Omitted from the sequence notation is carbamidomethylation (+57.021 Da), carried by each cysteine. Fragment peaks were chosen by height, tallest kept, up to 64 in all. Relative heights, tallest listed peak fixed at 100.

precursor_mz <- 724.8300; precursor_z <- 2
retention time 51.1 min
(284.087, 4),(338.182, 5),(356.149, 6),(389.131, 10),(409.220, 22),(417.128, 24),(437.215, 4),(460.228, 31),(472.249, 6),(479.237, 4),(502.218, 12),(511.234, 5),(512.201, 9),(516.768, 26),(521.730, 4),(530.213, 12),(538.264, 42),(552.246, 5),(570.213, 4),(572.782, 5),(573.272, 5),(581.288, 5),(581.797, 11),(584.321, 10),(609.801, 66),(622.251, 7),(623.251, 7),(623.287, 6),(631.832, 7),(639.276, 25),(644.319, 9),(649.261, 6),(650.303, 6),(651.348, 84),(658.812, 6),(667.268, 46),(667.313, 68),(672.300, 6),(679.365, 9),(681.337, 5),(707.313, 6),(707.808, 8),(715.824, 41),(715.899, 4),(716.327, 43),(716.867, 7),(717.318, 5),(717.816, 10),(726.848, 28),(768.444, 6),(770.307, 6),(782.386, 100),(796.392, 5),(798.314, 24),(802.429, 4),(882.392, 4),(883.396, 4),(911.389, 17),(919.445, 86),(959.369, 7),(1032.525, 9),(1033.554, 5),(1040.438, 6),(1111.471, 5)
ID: DN(deam)GELHMIEAYR
Est. probability: 0.99
Mods: deamidation on N2 | Formula: C61H93N17O22S | Monoisotopic mass: 1447.6402 Da | Share of listed intensity explained: 79% | Bonds covered: 10 of 11 | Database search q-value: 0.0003 | Stretches of unproven order: Y11-R12
Identified fragments: 782.386 is y6 | 919.445 is y7 | 651.348 is y5 | 667.313 is y11++ | 609.801 is y10++ | 667.268 is b6 | 716.327 is prec-NH3++ | 538.264 is y4 | 715.824 is prec-H2O++ | 460.228 is y7++ | 516.768 is y8++ | 639.276 is a6 | 417.128 is b4 | 798.314 is b7 | 409.220 is y3 | 911.389 is b8 | 502.218 is a5 | 530.213 is b5 | 389.131 is a4 | 1032.525 is y8 | 512.201 is b5-H2O | 658.812 is y11-NH3++ | 649.261 is b6-H2O | 1040.438 is b9 | 581.288 is y9++ | 1111.471 is b10 | 338.182 is y2 | 511.234 is int(ELHM) | 572.782 is y9-NH3++ | 883.396 is a8 | 437.215 is int(GELH)

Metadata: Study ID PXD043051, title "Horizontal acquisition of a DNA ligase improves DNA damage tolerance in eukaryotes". The sample is from Adineta vaga. Sample conditions: material: whole animal soluble protein extract. Proteolysis: trypsin. MS/MS acquired on timsTOF Pro.